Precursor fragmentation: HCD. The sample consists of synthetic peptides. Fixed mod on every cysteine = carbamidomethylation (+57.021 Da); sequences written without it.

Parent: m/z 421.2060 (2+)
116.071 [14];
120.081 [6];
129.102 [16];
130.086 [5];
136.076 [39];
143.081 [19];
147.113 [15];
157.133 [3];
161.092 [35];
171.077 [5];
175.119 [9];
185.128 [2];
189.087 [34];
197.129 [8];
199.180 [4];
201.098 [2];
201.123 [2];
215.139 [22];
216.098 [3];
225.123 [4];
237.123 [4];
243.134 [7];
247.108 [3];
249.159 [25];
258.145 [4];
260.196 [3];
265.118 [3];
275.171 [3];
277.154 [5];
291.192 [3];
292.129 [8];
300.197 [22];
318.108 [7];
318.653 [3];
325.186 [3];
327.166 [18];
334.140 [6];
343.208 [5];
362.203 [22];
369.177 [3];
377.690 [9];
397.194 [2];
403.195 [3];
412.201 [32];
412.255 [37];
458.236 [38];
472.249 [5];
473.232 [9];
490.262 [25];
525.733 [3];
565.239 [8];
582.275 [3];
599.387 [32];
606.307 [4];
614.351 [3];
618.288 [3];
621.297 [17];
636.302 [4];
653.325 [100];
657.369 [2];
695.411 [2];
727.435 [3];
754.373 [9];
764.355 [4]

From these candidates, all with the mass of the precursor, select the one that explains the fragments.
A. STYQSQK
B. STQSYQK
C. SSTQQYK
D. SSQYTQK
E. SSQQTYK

Answer: A

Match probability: 99%
Fragment assignments: 129.10 = y1-H2O | 130.09 = y1-NH3 | 136.08 = immonium Y | 147.11 = y1 | 161.09 = a2 | 171.08 = b2-H2O | 189.09 = b2 | 216.10 = QS internal | 237.12 = y4-NH3++ | 247.11 = TY-H2O internal | 258.15 = y2-NH3 | 265.12 = TY internal | 275.17 = y2 | 292.13 = YQ internal | 318.65 = y5-NH3++ | 327.17 = y5++ | 334.14 = b3-H2O | 362.20 = y3 | 369.18 = y6-NH3++ | 377.69 = y6++ | 412.20 = prec-H2O++ | 472.25 = y4-H2O | 473.23 = y4-NH3 | 490.26 = y4 | 636.30 = y5-NH3 | 653.33 = y5 | 754.37 = y6